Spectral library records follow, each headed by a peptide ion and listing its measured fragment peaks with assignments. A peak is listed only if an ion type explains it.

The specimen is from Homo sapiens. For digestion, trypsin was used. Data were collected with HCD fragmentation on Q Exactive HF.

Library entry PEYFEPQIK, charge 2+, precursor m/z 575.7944
120.081 23 imm F
129.102 18 y1-H2O
130.087 11 y1-NH3
136.076 18 imm Y
147.113 18 y1
198.124 4 int(PQ-CO)
199.108 83 a2
226.119 41 int(PQ)
227.103 79 b2
260.197 14 y2
265.118 3 int(EY-CO)
277.119 6 int(FE)
283.145 9 int(YF-CO)
293.114 4 int(EY)
311.140 6 int(YF)
337.151 9 int(EPQ-H2O)
339.203 21 int(PQI)
355.161 3 int(EPQ)
371.232 5 y3-NH3
388.256 3 y3
390.170 17 b3
440.182 7 int(EYF)
485.309 100 y4
502.230 3 int(FEPQ)
509.237 4 a4
537.236 6 b4
596.344 13 y5-H2O
614.351 12 y5
638.287 3 a5
648.267 3 b5-H2O
666.278 16 b5
761.422 23 y6
891.386 4 b7
924.484 42 y7
1035.510 4 y8-H2O
1053.528 25 y8
Confidence: 99%